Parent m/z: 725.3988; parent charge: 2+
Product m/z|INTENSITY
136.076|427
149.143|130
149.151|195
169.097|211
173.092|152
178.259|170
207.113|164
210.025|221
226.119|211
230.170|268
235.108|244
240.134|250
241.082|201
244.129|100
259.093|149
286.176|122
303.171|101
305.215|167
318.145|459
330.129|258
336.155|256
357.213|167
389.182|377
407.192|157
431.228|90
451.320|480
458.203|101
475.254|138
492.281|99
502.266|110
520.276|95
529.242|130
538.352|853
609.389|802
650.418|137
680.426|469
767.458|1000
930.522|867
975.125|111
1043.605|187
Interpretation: YATALYSAASK[TMTpro]
Estimated probability: 99%
Chemical formula: C60[13C]7H105N13[15N]2O20
Bonds covered: 9 of 10
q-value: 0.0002
Taxon: Mus musculus
Observed mass: 1448.783 Da
Assigned peaks:
136.076 → Y immonium
173.092 → internal AT
207.113 → a2
226.119 → internal ATA-H2O
235.108 → b2
244.129 → internal ATA
286.176 → internal TAL
305.215 → intact tag
318.145 → b3-H2O
336.155 → b3
357.213 → internal ATAL
389.182 → b4-H2O
407.192 → b4
451.320 → y1
492.281 → a5
502.266 → b5-H2O
520.276 → b5
538.352 → y2
609.389 → y3
680.426 → y4
767.458 → y5
930.522 → y6
1043.605 → y7

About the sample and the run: The sample material stems from Mus musculus. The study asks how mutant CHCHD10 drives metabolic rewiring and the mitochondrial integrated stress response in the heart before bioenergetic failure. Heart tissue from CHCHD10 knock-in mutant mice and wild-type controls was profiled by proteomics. Recorded for this sample: material: heart. Digestion was done with trypsin. The instrument in this experiment was Orbitrap Fusion Lumos; ions were fragmented by HCD.